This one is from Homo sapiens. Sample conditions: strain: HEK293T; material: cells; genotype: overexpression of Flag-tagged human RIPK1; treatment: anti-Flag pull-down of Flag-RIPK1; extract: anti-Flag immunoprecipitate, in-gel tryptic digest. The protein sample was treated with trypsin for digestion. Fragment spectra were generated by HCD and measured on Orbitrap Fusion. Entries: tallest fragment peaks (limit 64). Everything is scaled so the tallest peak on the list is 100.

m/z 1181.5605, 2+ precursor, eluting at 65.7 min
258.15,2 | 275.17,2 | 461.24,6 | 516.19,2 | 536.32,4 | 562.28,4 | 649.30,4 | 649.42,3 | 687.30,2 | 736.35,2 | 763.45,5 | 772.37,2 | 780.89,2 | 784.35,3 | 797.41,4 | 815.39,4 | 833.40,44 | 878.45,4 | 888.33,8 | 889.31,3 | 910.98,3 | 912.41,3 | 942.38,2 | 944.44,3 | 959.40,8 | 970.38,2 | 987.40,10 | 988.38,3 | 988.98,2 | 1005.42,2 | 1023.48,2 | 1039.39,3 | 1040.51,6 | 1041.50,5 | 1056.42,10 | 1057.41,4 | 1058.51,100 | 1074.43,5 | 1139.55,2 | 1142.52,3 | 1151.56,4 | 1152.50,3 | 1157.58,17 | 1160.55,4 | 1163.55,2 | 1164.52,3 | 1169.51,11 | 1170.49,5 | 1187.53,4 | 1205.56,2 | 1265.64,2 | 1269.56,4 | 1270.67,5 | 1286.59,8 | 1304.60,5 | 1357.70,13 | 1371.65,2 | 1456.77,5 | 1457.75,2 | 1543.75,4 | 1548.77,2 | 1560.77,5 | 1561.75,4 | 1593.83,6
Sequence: ENFC[Trioxidation]NIHVSLVPQPSSTGEQK
How sure: 85%
Close rivals: other (15%)
Mods: trioxidation on C4
Molecular formula: C99H156N28O37S
Precursor mass error: +6.7 ppm
Share of listed intensity explained: 67%
Backbone bonds with an ion: 12 of 20
Source protein: CTP synthase 1 (CTPS1, P17812)
Measured neutral mass: 2361.106 Da
Explained peaks:
258.15,2 "y2-NH3" | 275.17,2 "y2" | 461.24,6 "y4" | 516.19,2 "C[Trioxidation]NIH internal" | 536.32,4 "?" | 562.28,4 "y5" | 649.30,4 "?" | 649.42,3 "?" | 687.30,2 "?" | 736.35,2 "y7" | 763.45,5 "?" | 772.37,2 "?" | 780.89,2 "?" | 784.35,3 "?" | 797.41,4 "?" | 815.39,4 "y8-H2O" | 833.40,44 "y8" | 878.45,4 "?" | 888.33,8 "b7-H2O" | 889.31,3 "b7-NH3" | 910.98,3 "y17++" | 912.41,3 "?" | 942.38,2 "?" | 944.44,3 "y9-NH3" | 959.40,8 "?" | 970.38,2 "?" | 987.40,10 "b8-H2O" | 988.38,3 "b8-NH3" | 988.98,2 "?" | 1005.42,2 "?" | 1023.48,2 "?" | 1039.39,3 "?" | 1040.51,6 "y10-H2O" | 1041.50,5 "y10-NH3" | 1056.42,10 "?" | 1057.41,4 "?" | 1058.51,100 "y10" | 1074.43,5 "b9-H2O" | 1139.55,2 "?" | 1142.52,3 "?" | 1151.56,4 "?" | 1152.50,3 "?" | 1157.58,17 "y11" | 1160.55,4 "?" | 1163.55,2 "?" | 1164.52,3 "?" | 1169.51,11 "?" | 1170.49,5 "?" | 1187.53,4 "b10-H2O" | 1205.56,2 "?" | 1265.64,2 "?" | 1269.56,4 "?" | 1270.67,5 "y12" | 1286.59,8 "b11-H2O" | 1304.60,5 "b11" | 1357.70,13 "y13" | 1371.65,2 "?" | 1456.77,5 "y14" | 1457.75,2 "?" | 1543.75,4 "?" | 1548.77,2 "?" | 1560.77,5 "?" | 1561.75,4 "?" | 1593.83,6 "y15"